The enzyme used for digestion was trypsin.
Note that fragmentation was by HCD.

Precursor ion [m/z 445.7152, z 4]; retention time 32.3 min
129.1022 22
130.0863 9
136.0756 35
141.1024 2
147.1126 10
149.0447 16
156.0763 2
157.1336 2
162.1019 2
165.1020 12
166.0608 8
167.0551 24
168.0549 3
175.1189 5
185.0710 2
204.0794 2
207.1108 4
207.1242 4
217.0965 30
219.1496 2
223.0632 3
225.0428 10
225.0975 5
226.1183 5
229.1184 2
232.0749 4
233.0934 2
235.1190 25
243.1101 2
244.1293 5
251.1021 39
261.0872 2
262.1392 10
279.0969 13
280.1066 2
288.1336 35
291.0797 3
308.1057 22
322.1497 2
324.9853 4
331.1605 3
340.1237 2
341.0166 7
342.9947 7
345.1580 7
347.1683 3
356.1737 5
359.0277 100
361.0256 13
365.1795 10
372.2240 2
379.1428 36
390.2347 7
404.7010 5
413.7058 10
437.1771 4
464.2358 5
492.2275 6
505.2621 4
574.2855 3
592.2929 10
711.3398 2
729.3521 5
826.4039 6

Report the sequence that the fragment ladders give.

The precursor m/z of 445.7152 at charge 4+ translates to a neutral mass of 1778.832 Da.

y fragments, read from the C-terminus, starting with one water and one proton (19.018):
y1 147.1126: +128.0948 = K
y2 262.1392: +115.0266 = D
y3 390.2347: +128.0955 = K
y4 505.2621: +115.0274 = perhaps D
y5 592.2929: +87.0308 = S
y6 729.3521: +137.0592 = H
y7 826.4039: +97.0518 = P
The last y ion falls 953.44 short of MH+, which corresponds to a gap (residues unknown)

b series read N-terminus first; origin at a proton (1.007):
b2 308.1057: +307.0984 = a mass that would fit C(+57.02) + F
b3 379.1428: +71.0371 = A
b4 492.2275: +113.0847 = L/I

Across the two ladders, b 492.2275 to the complement of y 826.4039: 462.21 = a gap (residues unknown)

Reading, N- to C-terminus: <307.0984>AL<462.21>PHS<115.0274>KDK (unresolved stretches are given as masses). L stands for leucine or isoleucine, which have the same mass.

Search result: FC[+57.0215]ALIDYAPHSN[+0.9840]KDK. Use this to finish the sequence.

FC[+57.0215] accounts for the 307.0984 gap (calc. 307.099).
IDYA accounts for the 462.21 gap (calc. 462.211).
N[+0.9840] accounts for the 115.0274 gap (calc. 115.027).
Total: 1778.830 Da calculated, 1778.832 Da from the precursor.

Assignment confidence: 0.99
Peak assignments:
129.10: y1-H2O
130.09: y1-NH3
136.08: imm. Y
147.11: y1
244.13: y2-H2O
262.14: y2
288.13: y5-NH3^2
308.11: b2
322.15: PHS internal
331.16: SN[+0.9840]K internal
340.12: HSN[+0.9840] internal
345.16: C[+57.0215]AL internal
356.17: y6-H2O^2
365.18: y6^2
372.22: y3-H2O
379.14: b3
390.23: y3
404.70: y7-H2O^2
413.71: y7^2
437.18: PHSN[+0.9840] internal
492.23: b4
505.26: y4
574.29: y5-H2O
592.29: y5
711.34: y6-H2O
729.35: y6
826.40: y7